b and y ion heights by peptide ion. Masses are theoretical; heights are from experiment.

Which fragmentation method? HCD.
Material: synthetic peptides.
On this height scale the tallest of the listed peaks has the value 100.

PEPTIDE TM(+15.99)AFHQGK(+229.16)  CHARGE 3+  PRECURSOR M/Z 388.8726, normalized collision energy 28
217.152; 6 = y2++
249.090; 15 = b2
281.182; 9 = y3++
320.127; 5 = b3
349.711; 100 = y4++
376.276; 19 = y1
423.245; 26 = y5++
433.297; 91 = y2
458.764; 92 = y6++
532.281; 54 = y7++
561.356; 56 = y3
604.255; 5 = b5
698.415; 8 = y4

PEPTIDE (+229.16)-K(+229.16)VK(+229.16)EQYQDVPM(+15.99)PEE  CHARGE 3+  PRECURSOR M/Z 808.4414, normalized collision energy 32
277.103; 4 = y2
374.156; 48 = y3
521.191; 1 = y4
522.381; 1 = b3++
586.902; 3 = b4++
587.428; 3 = b1
618.244; 6 = y5
650.931; 4 = b5++
732.463; 4 = b6++
796.492; 6 = b7++
854.006; 100 = b8++
903.540; 39 = b9++
952.066; 8 = b10++
1025.584; 9 = b11++

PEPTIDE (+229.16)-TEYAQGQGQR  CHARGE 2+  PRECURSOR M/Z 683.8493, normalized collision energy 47
175.119; 77 = y1
303.178; 6 = y2
331.218; 33 = b1
360.199; 14 = y3
460.260; 100 = b2
488.258; 10 = y4
545.279; 21 = y5
623.324; 92 = b3
673.338; 10 = y6
694.361; 53 = b4
744.375; 12 = y7
822.419; 19 = b5
879.441; 14 = b6
907.438; 19 = y8

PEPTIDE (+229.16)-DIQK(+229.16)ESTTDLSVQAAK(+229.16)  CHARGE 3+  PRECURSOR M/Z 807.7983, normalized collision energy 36
345.197; 18 = b1
376.276; 82 = y1
447.313; 27 = y2
472.302; 9 = b4++
518.350; 32 = y3
536.824; 14 = b5++
580.340; 9 = b6++
586.340; 5 = b3
630.864; 9 = b7++
646.409; 36 = y4
681.387; 9 = b8++
738.901; 100 = b9++
739.899; 14 = y12++
745.477; 14 = y5
795.443; 32 = b10++
832.509; 23 = y6
838.959; 36 = b11++
888.493; 14 = b12++
918.528; 9 = y13++
945.593; 23 = y7
952.522; 18 = b13++
1023.560; 5 = b15++
1039.099; 5 = y15++
1161.668; 5 = y9
1349.747; 5 = y11